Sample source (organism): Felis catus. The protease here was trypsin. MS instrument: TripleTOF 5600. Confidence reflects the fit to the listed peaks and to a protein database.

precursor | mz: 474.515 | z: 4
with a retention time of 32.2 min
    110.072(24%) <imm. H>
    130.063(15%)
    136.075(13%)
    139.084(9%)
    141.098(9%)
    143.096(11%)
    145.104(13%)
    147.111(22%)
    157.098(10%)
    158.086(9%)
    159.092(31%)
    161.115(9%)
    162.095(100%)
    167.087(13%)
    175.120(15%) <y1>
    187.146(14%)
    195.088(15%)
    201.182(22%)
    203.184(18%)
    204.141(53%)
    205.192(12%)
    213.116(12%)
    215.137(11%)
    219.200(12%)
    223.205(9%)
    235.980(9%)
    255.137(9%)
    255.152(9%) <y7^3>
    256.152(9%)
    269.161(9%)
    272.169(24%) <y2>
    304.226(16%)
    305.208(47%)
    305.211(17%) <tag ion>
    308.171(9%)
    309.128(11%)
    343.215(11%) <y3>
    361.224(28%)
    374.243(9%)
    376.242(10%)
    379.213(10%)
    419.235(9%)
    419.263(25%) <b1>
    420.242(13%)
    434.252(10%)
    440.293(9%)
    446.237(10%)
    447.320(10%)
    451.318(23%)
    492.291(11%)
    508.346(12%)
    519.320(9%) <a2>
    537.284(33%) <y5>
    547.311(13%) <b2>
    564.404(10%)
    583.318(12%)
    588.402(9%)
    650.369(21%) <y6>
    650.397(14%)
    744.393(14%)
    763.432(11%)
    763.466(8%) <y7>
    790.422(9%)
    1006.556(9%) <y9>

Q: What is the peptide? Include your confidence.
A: (itraq8)-NQTLQNEILGHAPR [99%]

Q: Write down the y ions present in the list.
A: y1, y2, y3, y5, y6, y7 and y9.

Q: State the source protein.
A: Spectrin beta chain (SPTB, A0ABI8ABE0), residues 1520 to 1533.